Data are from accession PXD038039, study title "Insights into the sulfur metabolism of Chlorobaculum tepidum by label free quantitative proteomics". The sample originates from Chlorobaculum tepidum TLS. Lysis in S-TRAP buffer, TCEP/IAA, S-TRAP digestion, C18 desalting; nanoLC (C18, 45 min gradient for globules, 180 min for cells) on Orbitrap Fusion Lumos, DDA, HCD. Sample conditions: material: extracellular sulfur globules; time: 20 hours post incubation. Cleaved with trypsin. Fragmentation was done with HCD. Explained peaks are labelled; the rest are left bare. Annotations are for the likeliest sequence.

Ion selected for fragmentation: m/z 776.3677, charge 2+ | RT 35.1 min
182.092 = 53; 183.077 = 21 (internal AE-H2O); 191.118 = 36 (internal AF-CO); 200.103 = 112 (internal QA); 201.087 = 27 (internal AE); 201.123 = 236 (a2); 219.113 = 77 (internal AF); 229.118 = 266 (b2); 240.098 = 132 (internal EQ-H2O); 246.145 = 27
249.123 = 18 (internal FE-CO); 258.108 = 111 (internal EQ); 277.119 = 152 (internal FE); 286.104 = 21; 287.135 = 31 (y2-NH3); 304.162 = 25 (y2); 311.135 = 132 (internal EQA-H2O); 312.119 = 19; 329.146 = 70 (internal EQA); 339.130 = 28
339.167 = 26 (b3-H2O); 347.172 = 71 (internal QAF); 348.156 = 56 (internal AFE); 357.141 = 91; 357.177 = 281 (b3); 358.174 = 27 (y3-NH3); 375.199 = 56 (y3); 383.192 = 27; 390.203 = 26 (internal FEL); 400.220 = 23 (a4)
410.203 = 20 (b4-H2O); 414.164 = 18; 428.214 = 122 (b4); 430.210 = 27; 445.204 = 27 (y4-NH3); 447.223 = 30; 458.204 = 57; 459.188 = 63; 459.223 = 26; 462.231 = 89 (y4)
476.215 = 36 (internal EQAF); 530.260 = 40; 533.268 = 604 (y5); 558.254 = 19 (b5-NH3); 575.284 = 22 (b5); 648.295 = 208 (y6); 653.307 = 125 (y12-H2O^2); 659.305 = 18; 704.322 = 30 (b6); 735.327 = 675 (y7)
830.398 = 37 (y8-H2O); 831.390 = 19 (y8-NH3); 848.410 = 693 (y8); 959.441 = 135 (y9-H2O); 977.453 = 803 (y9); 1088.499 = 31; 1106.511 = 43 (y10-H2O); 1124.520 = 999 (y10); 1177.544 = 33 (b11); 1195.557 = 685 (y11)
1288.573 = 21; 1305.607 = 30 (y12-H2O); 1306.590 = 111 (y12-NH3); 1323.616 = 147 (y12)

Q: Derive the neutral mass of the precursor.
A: 1550.721 Da = 2 × (m/z − 1.00728).

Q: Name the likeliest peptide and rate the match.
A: VEQAFELSDASAER (prob. 99%)

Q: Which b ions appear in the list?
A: b2, b3, b4, b5, b6 and b11.

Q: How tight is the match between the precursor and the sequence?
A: Calculated m/z 776.3679 implies an error of -0.3 ppm.

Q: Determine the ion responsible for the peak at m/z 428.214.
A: That's b4 at m/z 428.214, in other words the first 4 residues (VEQA), charge 1+.